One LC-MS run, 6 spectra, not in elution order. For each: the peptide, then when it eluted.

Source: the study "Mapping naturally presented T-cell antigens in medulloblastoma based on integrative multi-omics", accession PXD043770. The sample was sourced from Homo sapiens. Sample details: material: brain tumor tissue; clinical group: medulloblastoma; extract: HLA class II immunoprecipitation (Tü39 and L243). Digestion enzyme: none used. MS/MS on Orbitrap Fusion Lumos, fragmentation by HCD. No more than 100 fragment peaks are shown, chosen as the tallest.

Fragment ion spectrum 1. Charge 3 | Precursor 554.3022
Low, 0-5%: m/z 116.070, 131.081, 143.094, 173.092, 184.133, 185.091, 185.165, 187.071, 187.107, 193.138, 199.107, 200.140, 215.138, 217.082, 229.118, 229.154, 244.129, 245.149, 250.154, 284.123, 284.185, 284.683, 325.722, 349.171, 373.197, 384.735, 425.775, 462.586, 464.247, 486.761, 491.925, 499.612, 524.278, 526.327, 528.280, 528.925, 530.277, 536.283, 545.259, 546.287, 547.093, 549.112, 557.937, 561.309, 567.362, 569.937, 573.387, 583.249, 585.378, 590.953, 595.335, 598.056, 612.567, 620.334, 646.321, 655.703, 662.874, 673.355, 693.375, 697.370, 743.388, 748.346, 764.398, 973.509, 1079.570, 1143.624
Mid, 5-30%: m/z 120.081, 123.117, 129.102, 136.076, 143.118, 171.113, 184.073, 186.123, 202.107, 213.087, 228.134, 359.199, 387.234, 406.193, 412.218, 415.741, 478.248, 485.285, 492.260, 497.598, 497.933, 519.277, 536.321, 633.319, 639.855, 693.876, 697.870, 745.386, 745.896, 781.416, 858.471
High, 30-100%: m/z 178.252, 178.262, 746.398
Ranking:
#1 VAPDAKSFVLNLGKDS | 0.99
Annotation: 120.081 = imm. F, 143.118 = a2, 171.113 = b2, 250.154 = b3-H2O, 284.123 = int(APD), 349.171 = y3, 406.193 = y4, 412.218 = int(PDAK), 497.598 = y14+++, 497.933 = y14+++ iso1, 519.277 = y5, 595.335 = y11-H2O++, 633.319 = y6, 639.855 = y12++, 646.321 = int(PDAKSF), 697.370 = y13++, 697.870 = y13++ iso1, 745.896 = y14++, 746.398 = y7, 781.416 = y15++, 1079.570 = y10
RT (min): 58.7

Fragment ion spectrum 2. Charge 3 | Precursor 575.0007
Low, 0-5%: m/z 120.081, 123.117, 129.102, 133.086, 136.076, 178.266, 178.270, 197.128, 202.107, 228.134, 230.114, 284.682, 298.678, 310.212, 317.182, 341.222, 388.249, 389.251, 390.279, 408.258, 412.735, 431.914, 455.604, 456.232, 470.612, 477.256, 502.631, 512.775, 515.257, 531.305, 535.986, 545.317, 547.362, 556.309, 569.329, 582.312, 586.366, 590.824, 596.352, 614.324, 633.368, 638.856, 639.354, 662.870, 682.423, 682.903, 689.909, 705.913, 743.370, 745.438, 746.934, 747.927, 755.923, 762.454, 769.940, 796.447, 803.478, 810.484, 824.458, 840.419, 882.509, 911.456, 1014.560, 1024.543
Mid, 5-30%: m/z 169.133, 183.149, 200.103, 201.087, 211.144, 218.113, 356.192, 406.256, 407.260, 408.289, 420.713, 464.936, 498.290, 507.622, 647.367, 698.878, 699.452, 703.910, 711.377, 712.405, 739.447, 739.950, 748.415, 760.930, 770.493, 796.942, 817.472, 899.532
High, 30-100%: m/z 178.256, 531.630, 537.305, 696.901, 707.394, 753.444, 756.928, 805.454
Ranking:
#1 LPVGRSVDEALRLVQA | 0.99
Annotation: 169.133 = int(PV-CO), 183.149 = a2, 197.128 = int(PV), 200.103 = y2-H2O, 201.087 = y2-NH3, 211.144 = b2, 218.113 = y2, 228.134 = int(VQ), 310.212 = b3, 317.182 = y3, 412.735 = b8++, 477.256 = b9++, 512.775 = b10++, 537.305 = y15+++, 569.329 = precursor-NH3+++, 586.366 = y5, 596.352 = int(PVGRSV), 638.856 = b12-NH3++, 639.354 = b12-NH3++ iso1, 647.367 = b12++, 682.423 = y6-NH3, 698.878 = y13-NH3++, 699.452 = y6, 703.910 = b13++, 707.394 = y13++, 747.927 = y14-H2O++, 748.415 = y14-NH3++, 753.444 = b14++, 756.928 = y14++, 770.493 = y7, 796.447 = y15-H2O++, 796.942 = y15-NH3++, 805.454 = y15++, 817.472 = b15++, 824.458 = b8, 882.509 = y8-NH3, 899.532 = y8, 1014.560 = y9, 1024.543 = b10
RT (min): 66.9

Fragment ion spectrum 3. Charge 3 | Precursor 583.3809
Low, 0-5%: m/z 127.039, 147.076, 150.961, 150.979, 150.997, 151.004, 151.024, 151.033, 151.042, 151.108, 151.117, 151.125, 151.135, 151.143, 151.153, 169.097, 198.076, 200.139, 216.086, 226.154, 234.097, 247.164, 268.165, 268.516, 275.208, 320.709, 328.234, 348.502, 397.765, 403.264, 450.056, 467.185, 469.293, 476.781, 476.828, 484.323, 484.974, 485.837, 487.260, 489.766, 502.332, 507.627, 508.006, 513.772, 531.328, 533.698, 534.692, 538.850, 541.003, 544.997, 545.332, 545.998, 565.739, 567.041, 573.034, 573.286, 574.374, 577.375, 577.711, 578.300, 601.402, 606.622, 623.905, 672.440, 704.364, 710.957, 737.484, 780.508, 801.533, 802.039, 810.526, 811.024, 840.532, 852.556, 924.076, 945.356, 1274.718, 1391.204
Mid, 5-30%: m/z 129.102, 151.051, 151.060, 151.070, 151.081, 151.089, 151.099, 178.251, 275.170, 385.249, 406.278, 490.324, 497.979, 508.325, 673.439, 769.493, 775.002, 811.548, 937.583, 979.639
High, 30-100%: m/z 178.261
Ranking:
#1 KAKGKKVAPAPAVVKKQ | 0.99
Annotation: 147.076 = y1, 200.139 = b2, 268.165 = int(VAP), 275.170 = y2, 328.234 = b3, 385.249 = b4, 397.765 = b8-NH3++, 403.264 = y3, 406.278 = b8++, 469.293 = y9++, 484.323 = y4-H2O, 490.324 = b10++, 502.332 = y4, 538.850 = b11++, 574.374 = b12++, 577.375 = precursor-H2O+++, 577.711 = precursor-NH3+++, 601.402 = y5, 623.905 = b13++, 672.440 = y6, 673.439 = b14++, 710.957 = y14++, 737.484 = b15++, 769.493 = y7, 775.002 = y15++, 801.533 = b16++, 802.039 = b16++ iso1, 810.526 = y16++, 811.024 = y16++ iso1, 811.548 = b8, 840.532 = y8, 937.583 = y9, 979.639 = b10
RT (min): 12.9

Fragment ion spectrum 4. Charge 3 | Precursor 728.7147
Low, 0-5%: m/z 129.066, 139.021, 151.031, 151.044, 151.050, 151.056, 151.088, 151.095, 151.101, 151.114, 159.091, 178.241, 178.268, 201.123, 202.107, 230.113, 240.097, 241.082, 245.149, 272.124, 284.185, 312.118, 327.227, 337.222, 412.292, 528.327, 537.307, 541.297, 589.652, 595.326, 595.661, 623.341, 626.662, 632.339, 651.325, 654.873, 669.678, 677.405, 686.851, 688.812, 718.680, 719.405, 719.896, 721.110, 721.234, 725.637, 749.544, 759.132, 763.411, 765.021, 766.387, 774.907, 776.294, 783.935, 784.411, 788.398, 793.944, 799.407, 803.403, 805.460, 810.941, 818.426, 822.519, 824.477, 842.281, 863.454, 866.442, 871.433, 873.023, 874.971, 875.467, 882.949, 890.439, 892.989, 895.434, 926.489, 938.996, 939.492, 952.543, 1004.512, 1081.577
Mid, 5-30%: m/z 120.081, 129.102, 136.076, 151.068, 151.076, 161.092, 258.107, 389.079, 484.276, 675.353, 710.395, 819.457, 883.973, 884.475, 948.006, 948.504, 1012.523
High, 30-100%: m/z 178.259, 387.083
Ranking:
#1 KAVIQHFQEKVESLEQEAA | 0.99
Annotation: 120.081 = imm. F, 161.092 = y2, 272.124 = y3-H2O, 412.292 = b4, 541.297 = b9++, 654.873 = b11++, 677.405 = b6, 710.395 = b12-H2O++, 719.405 = b12++, 810.941 = b14-NH3++, 819.457 = b14++, 824.477 = b7, 874.971 = b15-H2O++, 875.467 = b15-NH3++, 883.973 = b15++, 884.475 = b15++ iso1, 938.996 = b16-H2O++, 939.492 = b16-NH3++, 948.006 = b16++, 948.504 = b16++ iso1, 952.543 = b8, 1012.523 = b17++, 1081.577 = b9
RT (min): 53.8

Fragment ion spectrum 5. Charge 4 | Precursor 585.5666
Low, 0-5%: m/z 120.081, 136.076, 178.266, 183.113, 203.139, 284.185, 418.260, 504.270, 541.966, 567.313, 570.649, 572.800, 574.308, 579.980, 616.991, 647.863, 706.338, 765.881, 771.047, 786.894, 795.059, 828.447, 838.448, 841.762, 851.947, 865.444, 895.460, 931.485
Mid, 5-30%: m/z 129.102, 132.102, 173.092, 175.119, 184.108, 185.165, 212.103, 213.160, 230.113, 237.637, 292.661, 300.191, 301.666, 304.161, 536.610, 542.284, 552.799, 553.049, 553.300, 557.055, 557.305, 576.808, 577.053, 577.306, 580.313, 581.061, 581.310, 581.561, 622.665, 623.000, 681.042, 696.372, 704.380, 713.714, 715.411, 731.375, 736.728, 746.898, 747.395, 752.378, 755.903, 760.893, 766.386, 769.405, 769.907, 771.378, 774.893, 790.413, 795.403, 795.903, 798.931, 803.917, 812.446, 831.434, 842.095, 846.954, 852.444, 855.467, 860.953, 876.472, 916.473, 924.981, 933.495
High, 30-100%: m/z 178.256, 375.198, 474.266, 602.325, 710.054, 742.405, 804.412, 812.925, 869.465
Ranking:
#1 NPSQAKLRRELDESLQVAER | 0.99
Annotation: 175.119 = y1, 184.108 = a2, 212.103 = b2, 237.637 = y4++, 292.661 = y5-H2O++, 301.666 = y5++, 304.161 = y2, 375.198 = y3, 474.266 = y4, 542.284 = b14+++, 557.055 = y19++++, 557.305 = y19++++ iso1, 579.980 = b15+++, 580.313 = b15+++ iso1, 581.061 = precursor-H2O++++, 581.310 = precursor-NH3++++, 581.561 = precursor-NH3++++ iso1, 602.325 = y5, 622.665 = b16+++, 623.000 = b16+++ iso1, 681.042 = y17+++, 696.372 = b12-NH3++, 710.054 = y18+++, 715.411 = y6, 742.405 = y19+++, 760.893 = b13-NH3++, 769.405 = b13++, 769.907 = b13++ iso1, 803.917 = b14-H2O++, 804.412 = b14-NH3++, 812.925 = b14++, 860.953 = b15-NH3++, 869.465 = b15++, 924.981 = b16-NH3++, 931.485 = y8, 933.495 = b16++
RT (min): 48.0

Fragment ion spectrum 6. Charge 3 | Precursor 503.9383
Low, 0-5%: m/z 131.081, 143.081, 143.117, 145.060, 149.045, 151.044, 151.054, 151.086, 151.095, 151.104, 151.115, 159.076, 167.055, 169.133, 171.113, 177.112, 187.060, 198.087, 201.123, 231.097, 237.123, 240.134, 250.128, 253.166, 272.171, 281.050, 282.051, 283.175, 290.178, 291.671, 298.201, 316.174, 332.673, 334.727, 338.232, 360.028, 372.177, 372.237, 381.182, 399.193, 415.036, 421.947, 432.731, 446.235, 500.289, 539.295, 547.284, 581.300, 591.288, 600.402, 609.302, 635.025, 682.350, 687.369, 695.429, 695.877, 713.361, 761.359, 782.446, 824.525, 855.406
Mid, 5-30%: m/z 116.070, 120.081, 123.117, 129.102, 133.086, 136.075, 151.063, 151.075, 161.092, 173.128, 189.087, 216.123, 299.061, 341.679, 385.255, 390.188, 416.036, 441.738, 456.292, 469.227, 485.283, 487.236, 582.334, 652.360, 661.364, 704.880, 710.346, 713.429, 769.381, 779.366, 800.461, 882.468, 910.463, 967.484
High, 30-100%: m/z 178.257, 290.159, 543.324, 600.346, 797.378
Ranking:
#1 TSTRTYSLGSALRP | 0.99
Annotation: 116.070 = y1, 131.081 = int(SA-CO), 136.075 = imm. Y, 143.117 = int(LG-CO), 145.060 = int(GS), 159.076 = int(SA), 161.092 = a2, 171.113 = int(LG), 173.128 = int(SL-CO), 189.087 = b2, 201.123 = int(SL), 272.171 = y2, 291.671 = y6-H2O++, 385.255 = y3, 390.188 = b7-H2O++, 399.193 = b7++, 446.235 = b4, 456.292 = y4, 543.324 = y5, 547.284 = b5, 582.334 = y6-H2O, 600.346 = y6, 652.360 = y12-H2O++, 661.364 = y12++, 682.350 = a6, 695.877 = y13-H2O++, 704.880 = y13++, 710.346 = b6, 713.429 = y7, 769.381 = a7, 779.366 = b7-H2O, 782.446 = y8-H2O, 797.378 = b7, 800.461 = y8, 882.468 = a8, 910.463 = b8, 967.484 = b9
RT (min): 42.1